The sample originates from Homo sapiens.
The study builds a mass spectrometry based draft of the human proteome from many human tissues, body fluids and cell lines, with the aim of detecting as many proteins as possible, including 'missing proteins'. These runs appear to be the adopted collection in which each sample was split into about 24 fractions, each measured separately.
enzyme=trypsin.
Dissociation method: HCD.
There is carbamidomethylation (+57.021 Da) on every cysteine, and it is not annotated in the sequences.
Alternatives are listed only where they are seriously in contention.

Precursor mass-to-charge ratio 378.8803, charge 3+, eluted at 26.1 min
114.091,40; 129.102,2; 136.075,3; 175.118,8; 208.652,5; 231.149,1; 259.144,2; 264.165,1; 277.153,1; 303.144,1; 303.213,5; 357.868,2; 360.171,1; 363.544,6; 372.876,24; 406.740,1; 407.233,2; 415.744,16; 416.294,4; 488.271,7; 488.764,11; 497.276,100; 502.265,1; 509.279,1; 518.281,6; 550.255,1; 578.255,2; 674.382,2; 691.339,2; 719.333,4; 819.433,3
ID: (+42.01)-VYREELKR - very strong
Molecular formula: C50H83N15O15
Calculated monoisotopic mass: 1133.6193 Da
Bond coverage: 6 of 7
From protein: Annexin A1 (ANXA1, P04083)
Residues: 155-162
Taxon: Homo sapiens
Measured neutral mass: 1133.619 Da
Order not shown by the fragments: none
Peak identities: [(114.091, "a1"), (136.075, "immonium Y"), (175.118, "y1"), (208.652, "y3++"), (264.165, "y4-H2O++"), (277.153, "a2"), (303.213, "y2"), (360.171, "b5++"), (372.876, "p-H2O+++"), (406.740, "y6-H2O++"), (407.233, "y6-NH3++"), (415.744, "y6++"), (416.294, "y3"), (488.271, "y7-H2O++"), (488.764, "y7-NH3++"), (497.276, "y7++"), (578.255, "int. YREE"), (674.382, "y5"), (691.339, "a5"), (719.333, "b5")]